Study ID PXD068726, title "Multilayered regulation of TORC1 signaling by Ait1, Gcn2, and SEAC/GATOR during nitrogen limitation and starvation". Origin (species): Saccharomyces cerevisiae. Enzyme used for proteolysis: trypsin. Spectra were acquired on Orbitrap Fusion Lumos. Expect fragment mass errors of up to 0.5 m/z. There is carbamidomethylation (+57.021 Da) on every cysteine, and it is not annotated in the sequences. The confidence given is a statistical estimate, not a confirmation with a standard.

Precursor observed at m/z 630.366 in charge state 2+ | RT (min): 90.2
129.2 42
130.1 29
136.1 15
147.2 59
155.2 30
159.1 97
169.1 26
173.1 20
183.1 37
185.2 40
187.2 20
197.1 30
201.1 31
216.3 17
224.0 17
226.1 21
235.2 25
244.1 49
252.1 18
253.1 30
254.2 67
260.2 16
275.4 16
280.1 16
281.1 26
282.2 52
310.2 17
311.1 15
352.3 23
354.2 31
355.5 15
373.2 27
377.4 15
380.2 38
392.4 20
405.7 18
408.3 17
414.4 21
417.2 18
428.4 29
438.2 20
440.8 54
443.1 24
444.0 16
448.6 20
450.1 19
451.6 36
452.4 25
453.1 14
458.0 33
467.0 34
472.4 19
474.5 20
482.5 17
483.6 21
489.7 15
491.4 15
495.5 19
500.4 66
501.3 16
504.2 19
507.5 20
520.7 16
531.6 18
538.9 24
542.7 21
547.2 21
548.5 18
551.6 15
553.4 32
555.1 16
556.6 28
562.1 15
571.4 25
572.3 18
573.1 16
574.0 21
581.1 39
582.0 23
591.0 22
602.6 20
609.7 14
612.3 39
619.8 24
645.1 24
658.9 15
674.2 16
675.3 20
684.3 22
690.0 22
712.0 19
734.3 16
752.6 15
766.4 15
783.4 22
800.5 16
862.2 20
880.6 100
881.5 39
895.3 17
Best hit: S[Phospho]LVPVLAPQKK [secure]
Chemical formula: C55H99N14O17P
Calculated mass: 1258.7050 Da
Intensity explained: 26%
Bonds covered: 6 of 10
Source protein: Altered inheritance of mitochondria protein 44 (AIM44, Q99299)
Protein's organism: Saccharomyces cerevisiae
Order not fixed by the main ion series: S1-L2, P4-L6, P8-Q9
Matched peaks:
mz,ion
129.2,y1-H2O
147.2,y1
183.1,b2-H3PO4
253.1,a2
275.4,y2
281.1,b2
282.2,b3-H3PO4
352.3,a3
380.2,b3
440.8,y8++
500.4,y4
501.3,y4 isotope
571.4,y5
581.1,parent-H3PO4++
880.6,y8
881.5,y8 isotope